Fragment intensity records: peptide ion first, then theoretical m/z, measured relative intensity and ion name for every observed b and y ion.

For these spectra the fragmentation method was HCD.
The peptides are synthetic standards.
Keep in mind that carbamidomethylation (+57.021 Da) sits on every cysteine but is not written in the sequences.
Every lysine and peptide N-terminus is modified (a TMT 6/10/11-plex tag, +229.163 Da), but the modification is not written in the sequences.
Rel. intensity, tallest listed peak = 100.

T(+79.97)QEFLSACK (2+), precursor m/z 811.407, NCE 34
376.2757 100 y1+
411.1842 61 b1+
536.3064 40 y2+
607.3435 46 y3+
668.2854 19 b3+
694.3755 99 y4+
807.4596 64 y5+
815.3538 13 b4+
954.5280 49 y6+
1083.5706 28 y7+
1211.6292 45 y8+

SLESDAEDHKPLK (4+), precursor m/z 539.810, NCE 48
293.7099 3 y3++
317.2022 41 b1+
360.9146 5 y5+++
376.2757 100 y1+
430.2863 47 b2+
472.3389 17 y4++
489.3598 34 y2+
540.8683 9 y5++
559.3289 42 b3+
586.4125 78 y3+
598.3818 3 y6++
646.3609 15 b4+
761.3879 67 b5+
832.4250 12 b6+
961.4676 6 b7+
1076.4945 10 b8+

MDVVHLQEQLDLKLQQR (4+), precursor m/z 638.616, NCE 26
406.2203 100 b5++
462.7624 50 b6++
507.8347 75 y6++
526.7916 25 b7++
626.6968 75 y13+++
674.3745 50 b4+
692.7424 25 y15+++
750.4408 50 y10++
769.3978 50 b11++
814.4701 75 y11++
871.0121 50 y12++

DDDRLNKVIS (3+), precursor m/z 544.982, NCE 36
345.1971 7 b1+
366.1797 14 b4++
460.2241 71 b2+
529.8478 43 y7++
575.2510 21 b3+
587.3613 100 y8++
644.8748 14 y9++

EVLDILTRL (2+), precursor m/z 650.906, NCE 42
132.1019 3 y1+
288.2030 5 y2+
359.2128 25 b1+
389.2507 6 y3+
458.2812 20 b2+
502.3347 29 y4+
571.3653 18 b3+
585.3582 5 b8++
615.4188 44 y5+
686.3922 100 b4+
730.4457 9 y6+
799.4763 32 b5+
843.5298 11 y7+
912.5604 12 b6+
942.5983 11 y8+

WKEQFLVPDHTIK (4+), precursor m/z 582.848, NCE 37
364.2368 12 y4++
376.2757 42 y1+
387.2574 4 b2++
416.2495 2 b1+
421.7503 2 y5++
451.7787 11 b3++
470.2767 9 y6++
489.3598 53 y2+
515.8079 35 b4++
519.8109 1 y7++
576.3529 2 y8++
580.3276 8 b10+++
589.3422 75 b5++
590.4075 49 y3+
614.0101 6 b11+++
645.8842 100 b6++
695.4184 76 b7++
727.4664 7 y4+
801.4583 41 b9++
842.4933 4 y5+
939.5461 10 y6+
1177.6770 2 b5+
1290.7611 2 b6+
1389.8295 1 b7+

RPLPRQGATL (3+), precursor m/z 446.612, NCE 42
132.1019 94 y1+
193.6393 56 b1++
233.1496 47 y2+
242.1657 8 b2++
298.7077 31 b3++
347.2341 11 b4++
386.2713 39 b1+
425.2846 100 b5++
489.3139 14 b6++
517.8246 44 b7++
553.3432 14 b8++
596.4081 11 b3+
742.4206 31 y7+
855.5047 3 y8+
952.5574 28 y9+

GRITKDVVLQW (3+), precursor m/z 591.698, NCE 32
205.0972 22 y1+
222.1500 4 b2++
333.1557 9 y2+
443.2928 23 b2+
446.2398 4 y3+
565.3583 72 b6++
614.8925 35 b7++
664.4268 81 b8++
720.9688 100 b9++
784.9980 86 b10++

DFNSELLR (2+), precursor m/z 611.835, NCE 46
175.1190 100 y1+
288.2030 10 y2+
345.1971 49 b1+
401.2871 21 y3+
492.2656 28 b2+
530.3297 4 y4+
606.3085 49 b3+
617.3617 6 y5+
693.3405 42 b4+
731.4046 5 y6+
822.3831 47 b5+
878.4730 26 y7+
935.4672 5 b6+

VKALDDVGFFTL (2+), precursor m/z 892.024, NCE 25
233.1496 9 y2+
329.2386 3 b1+
380.2180 5 y3+
550.8394 33 b6++
584.3079 1 y5+
600.3737 20 b7++
628.8843 22 b8++
683.3763 2 y6+
686.4965 1 b2+
702.4186 83 b9++
757.5336 1 b3+
775.9528 100 b10++
798.4033 1 y7+
826.4766 71 b11++
985.6447 4 b5+
1100.6716 5 b6+
1199.7400 5 b7+
1256.7615 3 b8+
1403.8298 6 b9+
1550.8983 2 b10+

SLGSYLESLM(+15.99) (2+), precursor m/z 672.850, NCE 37
166.0532 76 y1+
279.1373 18 y2+
317.2022 6 b1+
366.1693 4 y3+
430.2863 8 b2+
487.3078 10 b3+
574.3398 39 b4+
737.4031 100 b5+
850.4872 50 b6+
979.5298 42 b7+
1066.5618 27 b8+
1179.6459 2 b9+